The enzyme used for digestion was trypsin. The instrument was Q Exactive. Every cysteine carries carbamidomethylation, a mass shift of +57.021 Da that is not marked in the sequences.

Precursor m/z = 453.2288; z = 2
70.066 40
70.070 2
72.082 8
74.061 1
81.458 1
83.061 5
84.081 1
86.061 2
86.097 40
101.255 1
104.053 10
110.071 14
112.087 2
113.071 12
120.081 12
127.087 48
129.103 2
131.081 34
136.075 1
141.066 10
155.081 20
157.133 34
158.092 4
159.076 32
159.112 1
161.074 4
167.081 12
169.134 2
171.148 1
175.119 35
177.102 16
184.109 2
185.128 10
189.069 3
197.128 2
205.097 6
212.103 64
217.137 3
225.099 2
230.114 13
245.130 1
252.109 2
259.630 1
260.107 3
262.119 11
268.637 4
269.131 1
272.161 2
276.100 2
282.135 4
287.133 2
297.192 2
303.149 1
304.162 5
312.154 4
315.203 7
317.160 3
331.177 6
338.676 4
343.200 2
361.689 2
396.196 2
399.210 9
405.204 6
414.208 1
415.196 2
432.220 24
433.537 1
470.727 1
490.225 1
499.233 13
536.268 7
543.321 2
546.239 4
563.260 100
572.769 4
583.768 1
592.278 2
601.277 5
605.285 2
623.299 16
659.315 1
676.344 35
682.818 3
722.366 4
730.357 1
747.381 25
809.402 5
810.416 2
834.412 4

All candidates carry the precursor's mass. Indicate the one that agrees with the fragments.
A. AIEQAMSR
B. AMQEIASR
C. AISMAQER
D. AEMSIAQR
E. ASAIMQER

E fits best. b and y ions matched: 4 for A, 2 for B, 6 for C, 2 for D and 12 for E.

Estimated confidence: 0.99
Peak identities:
86.097	Imm-L/I
104.053	Imm-M
112.087	Imm-R-NH3
131.081	a2
141.066	b2-H2O
157.133	AI-CO internal
158.092	y1-NH3
159.076	b2
175.119	y1
185.128	AI internal
212.103	b3-H2O
217.137	IM-CO internal
230.114	b3
245.130	IM internal
260.107	MQ internal
272.161	SAI internal
282.135	y4++
287.133	y2-NH3
304.162	y2
315.203	a4
338.676	y5++
343.200	b4
414.208	y3-H2O
415.196	y3-NH3
432.220	y3
546.239	y4-NH3
563.260	y4
659.315	y5-NH3
676.344	y5
730.357	y6-NH3
747.381	y6
834.412	y7